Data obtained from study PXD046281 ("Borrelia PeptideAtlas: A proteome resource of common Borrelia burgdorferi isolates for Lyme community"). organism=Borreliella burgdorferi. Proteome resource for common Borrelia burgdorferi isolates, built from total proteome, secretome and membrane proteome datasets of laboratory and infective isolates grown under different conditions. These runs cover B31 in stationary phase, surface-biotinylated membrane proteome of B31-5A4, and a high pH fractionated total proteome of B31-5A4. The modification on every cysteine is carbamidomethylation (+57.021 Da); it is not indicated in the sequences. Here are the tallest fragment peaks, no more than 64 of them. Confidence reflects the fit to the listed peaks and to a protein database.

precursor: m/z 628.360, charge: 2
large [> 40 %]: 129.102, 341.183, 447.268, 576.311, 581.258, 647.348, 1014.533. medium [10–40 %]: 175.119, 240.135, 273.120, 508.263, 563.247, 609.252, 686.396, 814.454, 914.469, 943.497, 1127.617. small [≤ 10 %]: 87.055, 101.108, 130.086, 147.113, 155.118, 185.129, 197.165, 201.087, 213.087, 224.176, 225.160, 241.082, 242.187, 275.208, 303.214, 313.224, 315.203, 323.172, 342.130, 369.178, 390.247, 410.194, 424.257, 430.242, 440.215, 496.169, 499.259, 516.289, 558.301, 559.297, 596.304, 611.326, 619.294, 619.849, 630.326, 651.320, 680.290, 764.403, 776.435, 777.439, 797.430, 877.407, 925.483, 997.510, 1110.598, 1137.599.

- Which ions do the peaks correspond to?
  147.113 [y1 +K], 390.247 [y3 +KN(+0.98)], 447.268 [y4 +G], 686.396 [y7 +PAA], 814.454 [y8 +K], 1127.617 [y11 +N(+0.98)PT], 341.183 [b3 +KN(+0.98)P], 129.102 [y1-H2O], 130.086 [y1-NH3], 430.242 [y4-NH3], 797.430 [y8-NH3], 1110.598 [y11-NH3], 323.172 [b3-H2O], 101.108 [a1], 619.849 [precursor-NH3++], 240.135 [internal PAA], 424.257 [internal PTKP]

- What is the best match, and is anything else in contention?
  KN(+0.98)PTKPAAGKN(+0.98)K
P(correct): 85%
Close rivals: none in contention

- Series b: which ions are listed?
  b3.